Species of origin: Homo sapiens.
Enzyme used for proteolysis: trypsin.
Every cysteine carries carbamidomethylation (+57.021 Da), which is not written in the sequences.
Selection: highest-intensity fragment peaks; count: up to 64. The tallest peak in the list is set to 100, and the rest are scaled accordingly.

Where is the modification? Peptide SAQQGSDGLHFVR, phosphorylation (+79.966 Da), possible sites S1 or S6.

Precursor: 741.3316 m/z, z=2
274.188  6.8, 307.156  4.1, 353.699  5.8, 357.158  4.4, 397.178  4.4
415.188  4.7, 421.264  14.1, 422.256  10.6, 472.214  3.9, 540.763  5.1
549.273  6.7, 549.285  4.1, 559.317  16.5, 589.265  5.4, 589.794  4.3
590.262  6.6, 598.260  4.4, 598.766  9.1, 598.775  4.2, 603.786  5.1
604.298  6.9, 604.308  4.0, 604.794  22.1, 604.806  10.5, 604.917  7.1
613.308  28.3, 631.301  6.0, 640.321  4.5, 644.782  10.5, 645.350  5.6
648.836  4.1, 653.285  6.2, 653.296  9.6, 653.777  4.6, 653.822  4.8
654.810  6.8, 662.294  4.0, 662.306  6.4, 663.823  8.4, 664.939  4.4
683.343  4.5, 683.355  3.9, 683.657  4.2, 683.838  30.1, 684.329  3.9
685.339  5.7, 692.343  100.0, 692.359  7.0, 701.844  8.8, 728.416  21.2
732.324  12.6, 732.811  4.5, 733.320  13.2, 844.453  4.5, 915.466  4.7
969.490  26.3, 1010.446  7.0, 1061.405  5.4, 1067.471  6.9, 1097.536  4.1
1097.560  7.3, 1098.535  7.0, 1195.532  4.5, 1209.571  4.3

Localization to S6 is in line with b4+ at 415.188, y8+ at 1010.446 and y9+ at 1067.471; localization to S1 is not. The modification resides on S6; written in full, SAQQGS[Phospho]DGLHFVR.

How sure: very strong
Peak assignments:
274.188 → y2+
397.178 → b4-H2O+
415.188 → b4+
421.264 → y3+
472.214 → b5+
549.273 → y10-H3PO4++
589.265 → y10-H2O++
598.260 → y10++
613.308 → y11-H3PO4++
648.836 → y12-H3PO4++
653.285 → y11-H2O++
653.777 → y11-NH3++
662.294 → y11++
692.343 → parent-H3PO4++
728.416 → y6+
732.324 → parent-H2O++
732.811 → parent-NH3++
969.490 → y9-H3PO4+
1010.446 → y8+
1061.405 → b10+
1067.471 → y9+
1097.560 → y10-H3PO4+
1195.532 → y10+
1209.571 → b12-H3PO4+